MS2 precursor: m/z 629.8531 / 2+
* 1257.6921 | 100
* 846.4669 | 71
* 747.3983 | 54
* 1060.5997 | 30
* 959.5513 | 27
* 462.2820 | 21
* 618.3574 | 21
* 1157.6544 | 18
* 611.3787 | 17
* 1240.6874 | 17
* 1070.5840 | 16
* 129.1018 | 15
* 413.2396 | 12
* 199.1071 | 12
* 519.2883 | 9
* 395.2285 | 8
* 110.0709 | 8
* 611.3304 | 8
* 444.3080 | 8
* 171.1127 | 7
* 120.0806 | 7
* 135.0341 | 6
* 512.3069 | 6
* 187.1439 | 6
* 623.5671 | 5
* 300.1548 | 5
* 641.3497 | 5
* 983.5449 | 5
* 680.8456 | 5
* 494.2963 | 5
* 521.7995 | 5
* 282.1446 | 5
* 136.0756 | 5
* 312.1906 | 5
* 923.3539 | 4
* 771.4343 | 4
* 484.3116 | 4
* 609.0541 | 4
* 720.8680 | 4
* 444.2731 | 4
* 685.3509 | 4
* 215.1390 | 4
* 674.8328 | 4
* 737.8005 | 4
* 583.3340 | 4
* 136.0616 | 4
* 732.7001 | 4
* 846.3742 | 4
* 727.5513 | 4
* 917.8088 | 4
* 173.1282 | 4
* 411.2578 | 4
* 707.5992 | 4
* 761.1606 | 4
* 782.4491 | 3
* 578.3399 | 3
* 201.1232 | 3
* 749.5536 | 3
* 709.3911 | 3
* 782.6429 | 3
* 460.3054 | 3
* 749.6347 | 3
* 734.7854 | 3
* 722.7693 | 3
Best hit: TPTLVEVSRSLG (confidence 0.99)
Monoisotopic mass: 1257.6929 Da
Share of listed intensity explained: 53%
Bonds covered: 9 of 11
Source protein: Albumin (ALB, P02769)
Precursor neutral mass: 1257.692 Da
Assigned peaks:
mz,ion
171.1127,a2
173.1282,internal-SL-CO
187.1439,internal-TL-CO
199.1071,b2
201.1232,internal-SL
215.1390,internal-TL
282.1446,b3-H2O
300.1548,b3
312.1906,internal-PTL
395.2285,b4-H2O
411.2578,internal-PTLV
413.2396,b4
484.3116,a5
494.2963,b5-H2O
512.3069,b5
519.2883,y5
521.7995,y10-H2O 2+
583.3340,b11-H2O 2+
618.3574,y6
641.3497,b6
747.3983,y7
846.4669,y8
959.5513,y9
983.5449,b9
1060.5997,y10
1070.5840,b10
1157.6544,y11

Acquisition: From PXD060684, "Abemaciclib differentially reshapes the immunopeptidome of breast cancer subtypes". The sample comes from Homo sapiens. Experimental condition: strain: CAMA-1; material: cell line; health: breast adenocarcinoma (HR+); treatment: vehicle (DMSO). Protease digestion: not performed. Spectra were acquired on LTQ FT.